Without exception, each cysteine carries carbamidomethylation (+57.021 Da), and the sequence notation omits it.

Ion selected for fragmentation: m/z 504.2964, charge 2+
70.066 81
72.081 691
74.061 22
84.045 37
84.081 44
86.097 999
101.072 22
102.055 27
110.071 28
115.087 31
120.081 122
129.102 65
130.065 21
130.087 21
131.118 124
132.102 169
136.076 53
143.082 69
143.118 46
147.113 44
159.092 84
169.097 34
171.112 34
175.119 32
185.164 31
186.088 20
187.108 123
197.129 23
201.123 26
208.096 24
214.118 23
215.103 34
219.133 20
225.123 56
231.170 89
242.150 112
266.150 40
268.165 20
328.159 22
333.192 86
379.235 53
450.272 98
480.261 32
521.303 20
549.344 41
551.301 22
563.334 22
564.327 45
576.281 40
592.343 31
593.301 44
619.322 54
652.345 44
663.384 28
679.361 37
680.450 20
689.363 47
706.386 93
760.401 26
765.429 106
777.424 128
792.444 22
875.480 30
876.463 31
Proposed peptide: AAANPPALAVL (99%)
Formula: C46H78N12O13
Explained intensity: 60%
Cleavages seen: 7 of 10
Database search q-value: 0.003
Order not shown by the fragments: P5-A7
Peak assignments:
m/z 70.066: immonium P
m/z 72.081: immonium V
m/z 86.097: immonium L/I
m/z 115.087: a2
m/z 132.102: y1
m/z 143.082: b2
m/z 143.118: internal AV-28
m/z 169.097: internal PA
m/z 171.112: internal AV
m/z 186.088: internal AN
m/z 214.118: b3
m/z 231.170: y2
m/z 266.150: internal PPA
m/z 328.159: b4
m/z 379.235: internal PPAL
m/z 450.272: internal PPALA
m/z 576.281: b7-17
m/z 593.301: b7
m/z 689.363: b8-17
m/z 706.386: b8
m/z 760.401: b9-17
m/z 777.424: b9

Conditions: The biological source of the sample is Nematostella vectensis. enzyme=trypsin. Analysis was carried out on Q Exactive. Peaks come from MaxQuant's processed lists, in which most multiply charged fragments are given as 1+.